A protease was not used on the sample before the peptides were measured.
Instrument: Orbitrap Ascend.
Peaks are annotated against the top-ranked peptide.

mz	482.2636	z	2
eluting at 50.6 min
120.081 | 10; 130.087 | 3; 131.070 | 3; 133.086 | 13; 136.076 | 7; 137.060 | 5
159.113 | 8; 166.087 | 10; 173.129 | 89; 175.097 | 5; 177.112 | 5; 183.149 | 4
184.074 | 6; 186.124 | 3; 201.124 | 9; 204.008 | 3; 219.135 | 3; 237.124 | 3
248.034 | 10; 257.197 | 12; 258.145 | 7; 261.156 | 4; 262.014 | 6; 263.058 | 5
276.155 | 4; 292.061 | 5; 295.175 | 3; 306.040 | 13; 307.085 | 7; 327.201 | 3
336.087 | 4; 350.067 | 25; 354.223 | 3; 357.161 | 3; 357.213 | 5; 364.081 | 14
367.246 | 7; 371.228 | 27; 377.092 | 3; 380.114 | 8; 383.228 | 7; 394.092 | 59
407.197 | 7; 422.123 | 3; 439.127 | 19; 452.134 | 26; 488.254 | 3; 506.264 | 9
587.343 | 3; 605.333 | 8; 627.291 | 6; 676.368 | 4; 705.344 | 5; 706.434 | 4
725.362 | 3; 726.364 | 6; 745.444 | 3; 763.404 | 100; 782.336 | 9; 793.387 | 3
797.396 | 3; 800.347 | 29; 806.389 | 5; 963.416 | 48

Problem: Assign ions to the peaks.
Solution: y2 +EK 276.155 | y3 +M 407.197 | y4 +V 506.264 | y5 +V 605.333 | y6 +A 676.368 | y7 +S 763.404 | b2 +SI 201.124 | y1-NH3 130.087 | y2-H2O 258.145 | y4-H2O 488.254 | a2 173.129 | int SAVV 357.213 | int ISAV 371.228

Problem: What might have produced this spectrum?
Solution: {"SISAVVMEK": "firm, 99%"}

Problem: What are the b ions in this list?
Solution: b2.

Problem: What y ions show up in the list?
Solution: y2, y3, y4, y5, y6 and y7.

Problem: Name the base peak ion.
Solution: The peak at m/z 763.404 comes from y7, that is, the last 7 residues (SAVVMEK), charge 1+.